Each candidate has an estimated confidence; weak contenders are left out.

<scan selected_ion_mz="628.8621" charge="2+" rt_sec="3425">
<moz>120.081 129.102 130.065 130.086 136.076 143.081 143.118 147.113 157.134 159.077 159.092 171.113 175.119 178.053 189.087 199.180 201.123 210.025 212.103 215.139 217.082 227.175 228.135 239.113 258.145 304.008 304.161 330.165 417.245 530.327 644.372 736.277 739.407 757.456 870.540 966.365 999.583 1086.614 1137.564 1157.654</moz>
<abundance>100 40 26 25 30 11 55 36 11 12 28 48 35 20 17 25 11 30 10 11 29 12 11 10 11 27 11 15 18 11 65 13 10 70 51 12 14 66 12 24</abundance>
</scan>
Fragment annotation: 175.119: y1 | 304.161: y2 | 417.245: y3 | 530.327: y4 | 644.372: y5 | 757.456: y6 | 870.540: y7 | 999.583: y8 | 1086.614: y9 | 1157.654: y10 | 171.113: b2 | 258.145: b3 | 143.118: a2 | 159.077: int. AS | 189.087: int. SE-CO | 199.180: int. LI-CO | 217.082: int. SE | 227.175: int. LI | 228.135: int. IN | 330.165: int. SEL
Hits:
1. VASELINILER: 0.99
Modifications: none | Theoretical neutral mass: 1255.7136 Da | Precursor error: -3.1 ppm | Share of listed intensity explained: 56% | Bonds covered: 10 of 10 | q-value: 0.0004

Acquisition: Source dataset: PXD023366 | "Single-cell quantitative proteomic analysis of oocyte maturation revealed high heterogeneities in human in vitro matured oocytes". The analysed material came from Homo sapiens. Experimental condition: material: oocyte (single cell); time: metaphase II; treatment: in vivo maturation. The digestion used trypsin. Data were collected with HCD fragmentation on Q Exactive HF.